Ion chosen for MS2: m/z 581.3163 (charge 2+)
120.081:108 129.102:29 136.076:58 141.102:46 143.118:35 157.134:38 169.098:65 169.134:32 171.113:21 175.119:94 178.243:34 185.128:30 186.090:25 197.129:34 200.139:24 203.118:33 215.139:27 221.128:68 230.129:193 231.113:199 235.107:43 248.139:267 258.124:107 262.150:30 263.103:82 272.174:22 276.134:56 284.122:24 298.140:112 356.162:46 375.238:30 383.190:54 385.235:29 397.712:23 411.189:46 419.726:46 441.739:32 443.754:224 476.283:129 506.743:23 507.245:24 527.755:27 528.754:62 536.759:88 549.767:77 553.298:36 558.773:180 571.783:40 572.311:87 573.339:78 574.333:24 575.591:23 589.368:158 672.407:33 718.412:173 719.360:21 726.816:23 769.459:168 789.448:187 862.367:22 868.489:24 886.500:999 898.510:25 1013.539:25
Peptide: QFPAEITISR, 0.99
Modified residues: none
Precursor error: -0.8 ppm
Bonds covered: 8 of 9
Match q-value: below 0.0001
Precursor neutral mass: 1160.618 Da
Residues the ladder does not order: Q1-F2
Identified fragments:
ion	m/z
y1	175.119
y2	262.150
y3	375.238
y4	476.283
y5	589.368
y6	718.412
y7	789.448
y8	886.500
y8++	443.754
b2	276.134
y8-H2O	868.489
b2-H2O	258.124
b3-NH3	356.162
a2	248.139
prec-H2O++	572.311
int. PA-CO	141.102
int. PA	169.098
int. IT-H2O	197.129
int. IT	215.139
int. PAE	298.140
immonium F	120.081

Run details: The material is from Moorella thermoacetica ATCC 39073. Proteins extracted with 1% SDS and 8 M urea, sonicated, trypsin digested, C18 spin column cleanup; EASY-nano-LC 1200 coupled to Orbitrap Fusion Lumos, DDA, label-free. The sample: strain: ATCC 39073. The proteins underwent trypsin digestion. MS/MS on Orbitrap Fusion Lumos, fragmentation by HCD.